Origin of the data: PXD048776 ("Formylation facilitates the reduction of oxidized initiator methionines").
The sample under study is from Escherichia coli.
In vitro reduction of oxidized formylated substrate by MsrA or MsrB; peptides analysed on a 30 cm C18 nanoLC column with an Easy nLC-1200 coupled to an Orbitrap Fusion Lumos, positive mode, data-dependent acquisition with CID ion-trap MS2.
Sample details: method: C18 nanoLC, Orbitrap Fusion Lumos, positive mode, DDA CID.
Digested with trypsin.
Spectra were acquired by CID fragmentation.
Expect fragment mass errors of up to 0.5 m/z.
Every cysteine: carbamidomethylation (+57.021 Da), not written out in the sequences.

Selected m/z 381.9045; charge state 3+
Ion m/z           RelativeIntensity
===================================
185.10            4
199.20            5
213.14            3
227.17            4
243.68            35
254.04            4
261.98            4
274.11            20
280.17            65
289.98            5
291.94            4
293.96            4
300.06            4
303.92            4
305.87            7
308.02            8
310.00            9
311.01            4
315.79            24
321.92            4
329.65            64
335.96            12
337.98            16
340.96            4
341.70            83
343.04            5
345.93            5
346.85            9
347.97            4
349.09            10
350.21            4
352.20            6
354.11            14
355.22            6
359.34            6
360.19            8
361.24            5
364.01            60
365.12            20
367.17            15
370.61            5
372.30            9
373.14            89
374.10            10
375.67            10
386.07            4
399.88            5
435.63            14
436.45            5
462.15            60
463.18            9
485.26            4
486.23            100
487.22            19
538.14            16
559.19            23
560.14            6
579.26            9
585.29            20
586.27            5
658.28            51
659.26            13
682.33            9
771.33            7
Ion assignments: 274.11 y2, 373.14 y3, 486.23 y4, 243.68 y4^2+, 585.29 y5, 682.33 y6, 341.70 y6^2+, 349.09 b3, 462.15 b4, 559.19 b5, 280.17 b5^2+, 658.28 b6, 329.65 b6^2+, 771.33 b7, 435.63 b8^2+, 485.26 b9^2+, 374.10 y3 isotope, 463.18 b4 isotope, 487.22 y4 isotope, 560.14 b5 isotope, 586.27 y5 isotope, 659.26 b6 isotope
Putative IDs:
1) [+26.0157]-HANLPVLVVR (prob. 80%)
2) something else (prob. 20%)